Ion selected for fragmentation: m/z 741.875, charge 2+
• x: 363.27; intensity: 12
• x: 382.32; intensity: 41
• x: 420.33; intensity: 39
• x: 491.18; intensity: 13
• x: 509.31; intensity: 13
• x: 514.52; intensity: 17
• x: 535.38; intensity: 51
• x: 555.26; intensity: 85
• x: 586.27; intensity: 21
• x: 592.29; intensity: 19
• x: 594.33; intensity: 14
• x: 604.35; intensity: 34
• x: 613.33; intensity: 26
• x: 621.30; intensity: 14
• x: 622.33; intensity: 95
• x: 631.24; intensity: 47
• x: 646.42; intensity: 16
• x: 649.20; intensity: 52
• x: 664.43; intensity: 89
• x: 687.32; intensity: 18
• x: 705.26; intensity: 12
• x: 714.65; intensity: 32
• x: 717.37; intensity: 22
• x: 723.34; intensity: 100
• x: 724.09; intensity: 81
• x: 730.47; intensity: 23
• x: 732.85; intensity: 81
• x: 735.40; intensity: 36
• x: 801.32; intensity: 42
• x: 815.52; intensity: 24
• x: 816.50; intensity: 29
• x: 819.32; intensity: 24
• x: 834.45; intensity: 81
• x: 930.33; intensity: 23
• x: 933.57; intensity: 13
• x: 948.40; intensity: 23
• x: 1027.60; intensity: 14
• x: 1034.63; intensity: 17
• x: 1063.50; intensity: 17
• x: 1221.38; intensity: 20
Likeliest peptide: SVVYTVVAEDGTSR (99%)
Modified residues: none | Formula: C63H103N17O24 | Calculated mass: 1481.7362 Da | Matched intensity: 45% | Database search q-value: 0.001 | Measured neutral mass: 1481.735 Da | Residues the ladder does not order: S1-Y4, T12-R14
Peak identities: 363.27 = y3 | 420.33 = y4 | 535.38 = y5 | 664.43 = y6 | 735.40 = y7 | 834.45 = y8 | 933.57 = y9 | 1034.63 = y10 | 819.32 = b8 | 948.40 = b9 | 1063.50 = b10 | 646.42 = y6-H2O | 717.37 = y7-H2O | 816.50 = y8-H2O | 730.47 = b7-H2O | 621.30 = a6 | 649.20 = y12++ or b6 | 732.85 = parent-H2O++

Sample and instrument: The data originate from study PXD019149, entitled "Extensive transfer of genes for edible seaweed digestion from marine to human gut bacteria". Biological source: Bacteroides thetaiotaomicron. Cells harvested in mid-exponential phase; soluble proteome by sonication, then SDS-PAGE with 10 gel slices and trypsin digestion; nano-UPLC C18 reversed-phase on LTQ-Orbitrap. The sample: strain: 3731. Proteolysis: trypsin. Instrument = LTQ Orbitrap Classic. The fragment scans are low resolution (about ±0.5 m/z).